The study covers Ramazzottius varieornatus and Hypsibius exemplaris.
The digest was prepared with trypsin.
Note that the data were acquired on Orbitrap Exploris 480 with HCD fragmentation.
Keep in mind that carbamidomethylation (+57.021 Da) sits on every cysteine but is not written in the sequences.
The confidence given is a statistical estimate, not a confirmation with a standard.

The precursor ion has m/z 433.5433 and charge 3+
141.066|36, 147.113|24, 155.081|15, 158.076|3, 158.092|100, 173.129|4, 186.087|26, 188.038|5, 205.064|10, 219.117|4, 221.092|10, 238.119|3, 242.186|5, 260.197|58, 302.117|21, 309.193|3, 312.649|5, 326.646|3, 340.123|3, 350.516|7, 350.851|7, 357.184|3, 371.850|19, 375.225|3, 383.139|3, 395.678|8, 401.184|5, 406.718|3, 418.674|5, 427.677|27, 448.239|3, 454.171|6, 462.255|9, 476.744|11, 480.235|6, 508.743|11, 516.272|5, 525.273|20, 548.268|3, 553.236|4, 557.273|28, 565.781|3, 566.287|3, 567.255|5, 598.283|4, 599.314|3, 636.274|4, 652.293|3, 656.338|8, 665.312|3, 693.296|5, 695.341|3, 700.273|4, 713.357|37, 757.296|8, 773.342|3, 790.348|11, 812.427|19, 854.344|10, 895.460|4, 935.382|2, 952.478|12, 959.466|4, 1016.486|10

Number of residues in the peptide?
Residue count: 13.

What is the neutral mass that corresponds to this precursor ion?
Computed: 1297.608 Da. Method: (m/z − 1.00728) × 3.

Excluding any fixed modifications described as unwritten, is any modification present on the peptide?
Reportable modification: yes; oxidation on M5.

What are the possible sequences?
NAPGM(ox)VGGHSDLK
Reliability: 99%

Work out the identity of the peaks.
- 147.11: y1
- 155.08: int(PG)
- 158.09: a2
- 186.09: b2
- 205.06: int(GM(ox))
- 242.19: y2-18
- 260.20: y2
- 302.12: int(PGM(ox))
- 340.12: int(HSD)
- 357.18: y7^2
- 371.85: y11^3
- 375.23: y3
- 401.18: int(PGM(ox)V)
- 406.72: y8^2
- 448.24: y9-64^2
- 462.26: y4
- 476.74: y10-64^2
- 480.24: y9^2
- 508.74: y10^2
- 525.27: y11-64^2
- 548.27: y11-18^2
- 557.27: y11^2
- 599.31: y5
- 656.34: y6
- 695.34: y7-18
- 713.36: y7
- 812.43: y8
- 895.46: y9-64
- 959.47: y9
- 1016.49: y10